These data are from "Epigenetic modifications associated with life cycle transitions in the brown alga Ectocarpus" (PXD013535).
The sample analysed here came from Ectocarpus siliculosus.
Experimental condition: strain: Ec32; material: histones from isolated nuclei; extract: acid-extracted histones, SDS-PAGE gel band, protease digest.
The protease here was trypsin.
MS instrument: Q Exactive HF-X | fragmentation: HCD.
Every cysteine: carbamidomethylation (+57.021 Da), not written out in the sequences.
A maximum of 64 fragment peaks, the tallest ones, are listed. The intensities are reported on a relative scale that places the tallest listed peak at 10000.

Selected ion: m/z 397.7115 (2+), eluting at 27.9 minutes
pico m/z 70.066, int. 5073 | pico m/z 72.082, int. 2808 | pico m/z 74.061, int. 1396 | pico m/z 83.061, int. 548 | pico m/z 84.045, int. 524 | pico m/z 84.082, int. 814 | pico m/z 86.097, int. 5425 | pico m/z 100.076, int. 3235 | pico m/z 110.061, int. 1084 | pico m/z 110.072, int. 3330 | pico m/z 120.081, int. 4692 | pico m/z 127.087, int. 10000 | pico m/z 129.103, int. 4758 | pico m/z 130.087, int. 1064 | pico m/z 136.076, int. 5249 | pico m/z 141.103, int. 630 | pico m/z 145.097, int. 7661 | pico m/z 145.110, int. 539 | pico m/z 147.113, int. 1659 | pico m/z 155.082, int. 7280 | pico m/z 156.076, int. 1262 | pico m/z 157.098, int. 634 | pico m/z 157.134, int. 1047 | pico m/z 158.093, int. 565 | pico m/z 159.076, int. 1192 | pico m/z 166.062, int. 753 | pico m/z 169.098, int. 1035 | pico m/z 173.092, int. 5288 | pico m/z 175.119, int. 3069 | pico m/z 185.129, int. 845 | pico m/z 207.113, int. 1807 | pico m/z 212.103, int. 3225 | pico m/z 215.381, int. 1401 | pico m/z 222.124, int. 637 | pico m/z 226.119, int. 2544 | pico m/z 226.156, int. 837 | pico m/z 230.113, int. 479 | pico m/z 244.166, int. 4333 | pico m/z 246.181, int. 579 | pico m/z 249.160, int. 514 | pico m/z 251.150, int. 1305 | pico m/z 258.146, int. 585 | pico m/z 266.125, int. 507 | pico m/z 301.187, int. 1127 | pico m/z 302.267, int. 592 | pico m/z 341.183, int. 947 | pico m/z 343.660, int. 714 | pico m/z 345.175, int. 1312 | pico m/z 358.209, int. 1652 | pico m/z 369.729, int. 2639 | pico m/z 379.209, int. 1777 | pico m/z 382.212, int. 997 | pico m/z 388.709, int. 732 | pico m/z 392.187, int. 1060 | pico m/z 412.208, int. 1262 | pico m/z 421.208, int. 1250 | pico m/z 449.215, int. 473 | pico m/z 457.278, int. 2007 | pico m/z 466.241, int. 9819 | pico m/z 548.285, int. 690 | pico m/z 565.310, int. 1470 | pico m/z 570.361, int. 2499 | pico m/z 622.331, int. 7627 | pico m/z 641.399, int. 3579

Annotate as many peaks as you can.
[(175.119, "y1+ +R"), (379.209, "y3+ +GF"), (466.241, "y4+ +S"), (565.310, "y5+ +V"), (622.331, "y6+ +G"), (173.092, "b2+ +AT"), (230.113, "b3+ +G"), (158.093, "y1-NH3+"), (449.215, "y4-NH3+"), (548.285, "y5-NH3+"), (155.082, "b2-H2O+"), (212.103, "b3-H2O+"), (145.097, "a2+"), (388.709, "p-H2O++"), (258.146, "TGV internal"), (345.175, "TGVS internal"), (72.082, "V immonium"), (74.061, "T immonium"), (120.081, "F immonium")]

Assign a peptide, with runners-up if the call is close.
ATGVSGFR - 99%